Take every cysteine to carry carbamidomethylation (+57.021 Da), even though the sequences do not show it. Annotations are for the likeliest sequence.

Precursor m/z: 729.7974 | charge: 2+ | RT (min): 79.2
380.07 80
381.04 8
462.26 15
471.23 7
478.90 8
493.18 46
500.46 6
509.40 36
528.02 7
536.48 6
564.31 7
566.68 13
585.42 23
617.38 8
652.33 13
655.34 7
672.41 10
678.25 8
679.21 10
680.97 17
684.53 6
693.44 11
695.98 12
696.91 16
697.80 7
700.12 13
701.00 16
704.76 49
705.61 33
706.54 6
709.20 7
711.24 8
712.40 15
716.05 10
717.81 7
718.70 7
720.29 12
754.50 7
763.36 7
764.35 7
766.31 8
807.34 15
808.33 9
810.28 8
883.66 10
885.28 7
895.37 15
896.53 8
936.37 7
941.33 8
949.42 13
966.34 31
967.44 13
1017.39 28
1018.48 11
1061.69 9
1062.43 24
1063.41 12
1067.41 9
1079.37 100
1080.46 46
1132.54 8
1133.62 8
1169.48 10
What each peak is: 380.07 -> y(3); 381.04 -> y(3) isotope; 493.18 -> y(4); 564.31 -> y(5); 652.33 -> b(5); 680.97 -> precursor-H3PO4++; 709.20 -> y(7)-H3PO4; 766.31 -> b(6); 807.34 -> y(7); 808.33 -> y(7) isotope; 895.37 -> b(7); 896.53 -> b(7) isotope; 936.37 -> y(8); 949.42 -> b(8)-NH3; 966.34 -> b(8); 967.44 -> b(8) isotope; 1062.43 -> b(9)-NH3; 1063.41 -> b(9)-NH3 isotope; 1067.41 -> y(9); 1079.37 -> b(9); 1080.46 -> b(9) isotope
Sequence: DYLMENEALPS(ph)P
Estimated confidence: secure
Modifications: phosphorylation on S11
Precursor mass error: +1.2 ppm
Share of listed intensity explained: 48%
Taxon: Mus musculus
Stretches of unproven order: D1-L3, P10-P12

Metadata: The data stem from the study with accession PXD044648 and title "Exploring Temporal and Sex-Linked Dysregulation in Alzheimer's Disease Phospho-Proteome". In terms of species, the sample is from Mus musculus. Experimental condition: material: hippocampus; time: 9 months of age; extract: TiO2-enriched phosphopeptides. The proteins underwent trypsin digestion. Data were collected with CID fragmentation on LTQ Orbitrap Elite. Low-resolution MS/MS; allow 0.5 m/z on fragment masses.